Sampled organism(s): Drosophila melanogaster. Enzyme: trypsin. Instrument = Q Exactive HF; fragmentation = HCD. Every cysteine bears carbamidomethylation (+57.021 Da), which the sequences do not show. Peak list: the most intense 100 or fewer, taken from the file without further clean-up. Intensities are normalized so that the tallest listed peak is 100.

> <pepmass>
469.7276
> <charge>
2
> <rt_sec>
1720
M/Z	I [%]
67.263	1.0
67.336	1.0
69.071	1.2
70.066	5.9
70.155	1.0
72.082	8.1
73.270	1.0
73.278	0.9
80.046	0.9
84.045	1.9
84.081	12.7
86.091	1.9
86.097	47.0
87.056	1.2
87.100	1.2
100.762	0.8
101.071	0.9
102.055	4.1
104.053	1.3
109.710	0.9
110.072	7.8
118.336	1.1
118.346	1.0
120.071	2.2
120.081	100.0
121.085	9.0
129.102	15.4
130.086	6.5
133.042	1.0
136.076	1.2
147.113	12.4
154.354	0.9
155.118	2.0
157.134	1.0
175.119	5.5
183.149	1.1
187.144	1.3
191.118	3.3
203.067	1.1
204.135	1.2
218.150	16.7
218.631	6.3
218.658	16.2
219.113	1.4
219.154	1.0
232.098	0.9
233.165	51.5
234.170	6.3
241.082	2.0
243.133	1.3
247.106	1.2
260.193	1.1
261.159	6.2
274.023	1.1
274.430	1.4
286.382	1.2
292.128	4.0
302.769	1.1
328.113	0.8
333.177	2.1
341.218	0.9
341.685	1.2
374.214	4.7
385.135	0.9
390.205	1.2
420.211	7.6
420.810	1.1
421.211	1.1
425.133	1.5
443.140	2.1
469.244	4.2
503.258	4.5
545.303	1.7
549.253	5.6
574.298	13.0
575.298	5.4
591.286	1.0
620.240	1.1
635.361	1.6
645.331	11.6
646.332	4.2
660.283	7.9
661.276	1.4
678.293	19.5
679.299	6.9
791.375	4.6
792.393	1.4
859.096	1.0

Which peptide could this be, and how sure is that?
#1 FIEESDAK 99%

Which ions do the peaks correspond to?
147.113 y1; 218.150 y2; 333.177 y3; 420.211 y4; 549.253 y5; 678.293 y6; 791.375 y7; 261.159 b2; 390.205 b3; 129.102 y1-H2O; 130.086 y1-NH3; 660.283 y6-H2O; 661.276 y6-NH3; 233.165 a2; 203.067 SD internal; 243.133 IE internal; 84.045 imm. E-H2O; 84.081 imm. K-NH3; 86.097 imm. L/I; 102.055 imm. E; 120.081 imm. F; 87.100 imm. L/I iso1; 121.085 imm. F iso1; 234.170 a2 iso1; 421.211 y4 iso1; 679.299 y6 iso1
Probable co-eluting peptide: SGFAAEAQR (2+), giving 175.119 y1; 292.128 b3; 374.214 y3; 503.258 y4; 574.298 y5; 645.331 y6